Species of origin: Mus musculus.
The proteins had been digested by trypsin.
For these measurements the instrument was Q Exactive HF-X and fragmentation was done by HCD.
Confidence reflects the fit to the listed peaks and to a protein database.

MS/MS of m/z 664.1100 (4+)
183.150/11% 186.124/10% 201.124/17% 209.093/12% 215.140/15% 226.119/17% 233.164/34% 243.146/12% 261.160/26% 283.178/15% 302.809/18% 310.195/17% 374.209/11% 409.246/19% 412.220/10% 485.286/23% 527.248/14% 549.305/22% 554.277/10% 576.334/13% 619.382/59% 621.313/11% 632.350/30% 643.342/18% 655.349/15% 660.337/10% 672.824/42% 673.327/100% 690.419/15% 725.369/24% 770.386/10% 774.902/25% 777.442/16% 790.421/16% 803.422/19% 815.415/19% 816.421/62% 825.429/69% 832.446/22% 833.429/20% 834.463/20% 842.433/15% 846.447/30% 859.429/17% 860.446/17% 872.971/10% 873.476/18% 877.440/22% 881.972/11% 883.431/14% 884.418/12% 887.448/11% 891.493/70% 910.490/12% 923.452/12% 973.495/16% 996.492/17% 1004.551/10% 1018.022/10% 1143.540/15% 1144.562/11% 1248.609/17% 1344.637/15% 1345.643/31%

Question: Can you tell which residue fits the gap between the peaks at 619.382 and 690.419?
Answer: The peaks are 71.037 apart, matching alanine (A) with residue mass 71.037.

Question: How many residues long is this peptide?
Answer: Length: 26 residues.

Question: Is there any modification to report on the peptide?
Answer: Nope.

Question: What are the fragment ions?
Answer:
b2: 186.124
int(SI): 201.124
int(IT): 215.140
y5++: 310.195
int(PIY): 374.209
y3: 409.246
y5: 619.382
b7: 643.342
b20+++: 655.349
y6: 690.419
b14++: 725.369
b15++: 774.902
y7: 777.442
b8: 790.421
b24+++: 803.422
b16-H2O++: 816.421
b16++: 825.429
y16++: 832.446
y8: 834.463
b9-H2O: 859.429
b17-H2O++: 872.971
y9-H2O: 873.476
b9: 877.440
b17++: 881.972
y9: 891.493
b18++: 910.490
b10-NH3: 973.495
b21++: 1018.022

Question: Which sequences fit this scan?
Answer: KGTEGLGFSITSRDVTIGGSAPIYVK, near certain

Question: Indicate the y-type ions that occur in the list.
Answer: y3, y5, y6, y7, y8, y9 and y16.